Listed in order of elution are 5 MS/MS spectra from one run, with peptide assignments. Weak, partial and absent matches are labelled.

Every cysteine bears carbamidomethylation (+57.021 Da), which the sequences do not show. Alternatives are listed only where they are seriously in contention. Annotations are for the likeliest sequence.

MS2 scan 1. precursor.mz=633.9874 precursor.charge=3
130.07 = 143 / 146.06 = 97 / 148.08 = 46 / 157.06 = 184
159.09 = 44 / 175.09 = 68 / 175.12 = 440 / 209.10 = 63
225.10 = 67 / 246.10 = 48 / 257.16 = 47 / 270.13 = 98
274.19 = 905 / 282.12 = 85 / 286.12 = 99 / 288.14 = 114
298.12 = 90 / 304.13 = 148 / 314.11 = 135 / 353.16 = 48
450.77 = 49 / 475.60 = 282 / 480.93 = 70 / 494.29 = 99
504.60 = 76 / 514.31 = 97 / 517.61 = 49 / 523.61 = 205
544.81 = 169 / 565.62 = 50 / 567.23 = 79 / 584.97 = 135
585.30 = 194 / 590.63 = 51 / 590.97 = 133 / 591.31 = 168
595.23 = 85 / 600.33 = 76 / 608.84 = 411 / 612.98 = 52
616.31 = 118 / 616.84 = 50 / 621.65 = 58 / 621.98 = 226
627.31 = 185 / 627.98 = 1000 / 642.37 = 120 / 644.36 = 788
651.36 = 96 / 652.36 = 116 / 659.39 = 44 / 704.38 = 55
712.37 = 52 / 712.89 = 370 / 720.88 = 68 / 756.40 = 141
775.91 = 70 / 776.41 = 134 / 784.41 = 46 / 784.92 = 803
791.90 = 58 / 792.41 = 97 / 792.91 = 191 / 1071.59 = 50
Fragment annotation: 175.12 [y1 +R], 659.39 [y5], 450.77 [y7++ +QI], 494.29 [y8++ +S], 544.81 [y9++ +T], 608.84 [y10++ +Q], 644.36 [y11++ +A], 712.89 [y12++ +H], 756.40 [y13++ +S], 504.60 [y13+++], 784.92 [y14++ +G], 523.61 [y14+++], 590.97 [y15+++ +W[+15.9949]], 514.31 [y4-NH3], 642.37 [y5-NH3], 1071.59 [y9-NH3], 600.33 [y10-NH3++], 704.38 [y12-NH3++], 775.91 [y14-H2O++], 776.41 [y14-NH3++], 314.11 [b2-H2O], 595.23 [b5-H2O], 298.12 [b5-H2O++], 304.13 [a2], 627.98 [prec-H2O+++], 209.10 [internal HA], 225.10 [internal SH], 282.12 [internal GSH], 353.16 [internal GSHA], 159.09 [Imm-W], 591.31 [y15+++ 13C]
Shortlist:
#1 EW[+15.9949]GSHAQTSQIQSIRR, 70%

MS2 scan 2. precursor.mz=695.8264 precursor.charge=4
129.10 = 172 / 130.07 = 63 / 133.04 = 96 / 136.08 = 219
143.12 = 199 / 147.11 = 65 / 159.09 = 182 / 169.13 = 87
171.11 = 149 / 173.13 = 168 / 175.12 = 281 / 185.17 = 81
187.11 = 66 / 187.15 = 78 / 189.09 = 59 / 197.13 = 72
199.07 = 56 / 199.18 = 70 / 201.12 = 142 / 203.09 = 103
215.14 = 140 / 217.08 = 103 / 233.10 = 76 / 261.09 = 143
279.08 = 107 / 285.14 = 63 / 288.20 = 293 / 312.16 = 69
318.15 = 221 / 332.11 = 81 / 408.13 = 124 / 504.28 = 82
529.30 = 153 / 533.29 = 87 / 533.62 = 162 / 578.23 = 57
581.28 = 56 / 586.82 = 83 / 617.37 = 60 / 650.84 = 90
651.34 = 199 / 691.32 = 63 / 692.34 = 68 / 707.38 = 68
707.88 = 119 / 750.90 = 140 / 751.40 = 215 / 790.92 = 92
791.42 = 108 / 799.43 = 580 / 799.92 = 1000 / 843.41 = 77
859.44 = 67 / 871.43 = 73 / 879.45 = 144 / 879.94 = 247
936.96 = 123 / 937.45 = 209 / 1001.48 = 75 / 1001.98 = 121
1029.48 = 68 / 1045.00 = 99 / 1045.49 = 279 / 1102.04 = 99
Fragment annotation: 175.12 [y1 +R], 288.20 [y2 +I], 504.28 [y4 +SE], 617.37 [y5 +L], 529.30 [y8++ +RFH], 586.82 [y9++ +D], 651.34 [y10++ +Q[+0.9840]], 707.88 [y11++ +I], 751.40 [y12++ +S], 799.92 [y13++ +P], 533.62 [y13+++], 879.94 [y14++ +C], 937.45 [y15++ +D], 1001.98 [y16++ +E], 1045.49 [y17++ +S], 1102.04 [y18++ +L], 171.11 [b2 +GL], 318.15 [b3 +M[+15.9949]], 578.23 [b5 +ME], 691.32 [b6 +L], 790.92 [y13-H2O++], 791.42 [y13-NH3++], 871.43 [y14-NH3++], 143.12 [a2], 173.13 [internal LS-CO], 189.09 [internal SE-CO], 199.07 [internal SE-H2O], 201.12 [internal LS], 217.08 [internal SE], 233.10 [internal ME-CO], 261.09 [internal ME], 279.08 [internal M[+15.9949]M], 285.14 [internal FH], 332.11 [internal SED], 408.13 [internal M[+15.9949]ME], 133.04 [Imm-C(cam)]
Shortlist:
#1 GLM[+15.9949]MELSEDCPSIQ[+0.9840]DRFHLSEIR, 85%
#2 GLMM[+15.9949]ELSEDCPSIQ[+0.9840]DRFHLSEIR, 15%
These differ only in where the modification sits.

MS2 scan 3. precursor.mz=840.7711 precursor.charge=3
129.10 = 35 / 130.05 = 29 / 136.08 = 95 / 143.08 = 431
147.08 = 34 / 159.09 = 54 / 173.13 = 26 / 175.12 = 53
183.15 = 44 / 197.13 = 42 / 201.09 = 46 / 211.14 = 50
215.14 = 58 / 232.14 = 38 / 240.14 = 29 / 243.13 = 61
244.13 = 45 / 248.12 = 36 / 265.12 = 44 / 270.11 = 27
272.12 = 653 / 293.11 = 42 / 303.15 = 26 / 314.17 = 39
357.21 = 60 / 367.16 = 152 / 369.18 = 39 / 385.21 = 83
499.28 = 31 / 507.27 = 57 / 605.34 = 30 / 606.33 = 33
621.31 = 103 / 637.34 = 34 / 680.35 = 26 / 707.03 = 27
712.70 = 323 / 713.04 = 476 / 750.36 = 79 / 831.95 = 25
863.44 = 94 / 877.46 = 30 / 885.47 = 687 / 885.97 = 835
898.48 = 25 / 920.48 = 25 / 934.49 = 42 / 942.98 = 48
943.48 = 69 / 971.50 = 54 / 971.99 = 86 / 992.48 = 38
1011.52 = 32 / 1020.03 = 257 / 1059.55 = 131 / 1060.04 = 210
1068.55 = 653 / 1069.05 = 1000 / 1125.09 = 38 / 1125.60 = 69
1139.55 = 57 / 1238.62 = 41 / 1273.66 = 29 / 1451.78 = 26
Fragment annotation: 175.12 [y1 +R], 232.14 [y2 +G], 507.27 [y4 +FQ], 621.31 [y5 +N], 750.36 [y6 +E], 863.44 [y7 +L], 992.48 [y8 +E], 1139.55 [y9 +F], 1238.62 [y10 +V], 885.47 [y14++], 942.98 [y15++ +N[+0.9840]], 971.50 [y16++ +G], 1020.03 [y17++ +P], 1068.55 [y18++ +P], 1125.09 [y19++ +L], 143.08 [b2 +AA], 272.12 [b3 +E], 385.21 [b4 +L], 885.97 [b16++], 1059.55 [y18-H2O++], 1060.04 [y18-NH3++], 877.46 [b16-NH3++], 244.13 [a3], 357.21 [a4], 183.15 [internal LP-CO], 201.09 [internal AE], 211.14 [internal LP], 215.14 [internal EL-CO], 243.13 [internal EL], 270.11 [internal PGN[+0.9840]], 314.17 [internal AEL], 367.16 [internal PPGN[+0.9840]], 136.08 [Imm-Y], 943.48 [y15++ 13C], 971.99 [y16++ 13C], 1069.05 [y18++ 13C], 1125.60 [y19++ 13C]
Shortlist:
#1 AAELPPGN[+0.9840]YRLVVFELENFQGR, 90%

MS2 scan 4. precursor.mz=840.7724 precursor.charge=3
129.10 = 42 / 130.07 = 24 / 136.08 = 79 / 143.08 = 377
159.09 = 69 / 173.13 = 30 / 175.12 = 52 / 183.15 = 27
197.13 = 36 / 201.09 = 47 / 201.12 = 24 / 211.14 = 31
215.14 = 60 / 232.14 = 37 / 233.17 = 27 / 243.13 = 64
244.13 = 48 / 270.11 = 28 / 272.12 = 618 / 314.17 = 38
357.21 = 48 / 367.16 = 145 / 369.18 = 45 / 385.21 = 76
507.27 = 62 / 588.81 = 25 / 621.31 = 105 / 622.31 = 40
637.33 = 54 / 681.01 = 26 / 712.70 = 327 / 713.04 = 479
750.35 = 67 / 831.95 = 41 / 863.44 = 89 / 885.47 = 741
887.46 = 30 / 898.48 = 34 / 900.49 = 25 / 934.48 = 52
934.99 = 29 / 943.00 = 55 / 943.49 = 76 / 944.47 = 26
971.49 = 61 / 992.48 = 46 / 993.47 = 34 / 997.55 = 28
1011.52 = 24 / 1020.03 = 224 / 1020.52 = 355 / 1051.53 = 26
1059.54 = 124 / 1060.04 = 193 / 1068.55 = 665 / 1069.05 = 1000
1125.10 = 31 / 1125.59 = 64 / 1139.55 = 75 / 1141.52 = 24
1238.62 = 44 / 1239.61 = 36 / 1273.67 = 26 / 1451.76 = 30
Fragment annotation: 175.12 [y1 +R], 232.14 [y2 +G], 507.27 [y4 +FQ], 621.31 [y5 +N], 750.35 [y6 +E], 863.44 [y7 +L], 992.48 [y8 +E], 1139.55 [y9 +F], 1238.62 [y10 +V], 885.47 [y14++], 943.00 [y15++ +N[+0.9840]], 971.49 [y16++ +G], 1020.03 [y17++ +P], 1068.55 [y18++ +P], 1125.10 [y19++ +L], 143.08 [b2 +AA], 272.12 [b3 +E], 385.21 [b4 +L], 934.48 [y15-NH3++], 1011.52 [y17-NH3++], 1059.54 [y18-H2O++], 1060.04 [y18-NH3++], 244.13 [a3], 357.21 [a4], 183.15 [internal LP-CO], 201.09 [internal AE], 211.14 [internal LP], 215.14 [internal EL-CO], 243.13 [internal EL], 270.11 [internal PGN[+0.9840]], 314.17 [internal AEL], 367.16 [internal PPGN[+0.9840]], 136.08 [Imm-Y], 1020.52 [y17++ 13C], 1069.05 [y18++ 13C], 1125.59 [y19++ 13C]
Shortlist:
#1 AAELPPGN[+0.9840]YRLVVFELENFQGR, 98%

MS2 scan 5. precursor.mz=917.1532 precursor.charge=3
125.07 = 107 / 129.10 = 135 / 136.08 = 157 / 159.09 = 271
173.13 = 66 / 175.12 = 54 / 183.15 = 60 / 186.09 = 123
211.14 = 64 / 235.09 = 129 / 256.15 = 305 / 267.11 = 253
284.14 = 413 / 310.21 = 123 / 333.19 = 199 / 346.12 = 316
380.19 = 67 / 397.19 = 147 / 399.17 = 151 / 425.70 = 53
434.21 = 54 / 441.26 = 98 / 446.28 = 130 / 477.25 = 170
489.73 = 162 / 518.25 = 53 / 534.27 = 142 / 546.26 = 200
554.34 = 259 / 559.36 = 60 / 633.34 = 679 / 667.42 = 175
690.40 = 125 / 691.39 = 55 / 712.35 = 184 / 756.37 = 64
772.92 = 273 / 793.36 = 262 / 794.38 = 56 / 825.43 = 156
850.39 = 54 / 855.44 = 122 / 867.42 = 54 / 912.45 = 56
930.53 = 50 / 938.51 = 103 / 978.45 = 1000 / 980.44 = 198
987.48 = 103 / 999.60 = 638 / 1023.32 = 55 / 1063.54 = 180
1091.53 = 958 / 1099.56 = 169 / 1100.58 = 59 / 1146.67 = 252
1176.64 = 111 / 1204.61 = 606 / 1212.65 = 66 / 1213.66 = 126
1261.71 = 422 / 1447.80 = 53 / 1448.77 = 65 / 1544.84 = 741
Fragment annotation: 333.19 [y2 +WK], 446.28 [y3 +I], 559.36 [y4 +L], 690.40 [y5 +M], 999.60 [y8 +PLV], 1146.67 [y9 +F], 1261.71 [y10 +N[+0.9840]], 1447.80 [y11 +W], 1544.84 [y12 +P], 772.92 [y12++], 267.11 [b2 +HE], 477.25 [b4 +PI], 534.27 [b5 +G], 633.34 [b6 +V], 793.36 [b7 +C], 397.19 [b7++], 850.39 [b8 +G], 425.70 [b8++], 978.45 [b9 +Q], 489.73 [b9++], 1091.53 [b10 +I], 546.26 [b10++], 1204.61 [b11 +I], 129.10 [y1-H2O], 1063.54 [a10], 183.15 [internal PI-CO], 186.09 [internal GQ], 211.14 [internal PI], 256.15 [internal PW-CO], 284.14 [internal PW], 310.21 [internal PLV], 346.12 [internal CGQ], 399.17 [internal PWN[+0.9840]], 441.26 [internal PLVM], 554.34 [internal PLVML], 667.42 [internal PLVMLI], 756.37 [internal PWN[+0.9840]FPL], 159.09 [Imm-W]
Shortlist:
#1 HEPIGVCGQIIPWN[+0.9840]FPLVMLIWK as its M+1 isotope, 90%

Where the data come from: Sample source (organism): Homo sapiens. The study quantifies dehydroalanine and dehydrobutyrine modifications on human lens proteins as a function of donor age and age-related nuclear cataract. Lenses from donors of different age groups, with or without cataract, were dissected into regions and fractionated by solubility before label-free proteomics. Experimental condition: material: lens fiber cells; extract: urea-insoluble fraction; lens region: inner nucleus. Digestion enzyme: trypsin. Mass spectrometer Q Exactive, fragmentation HCD.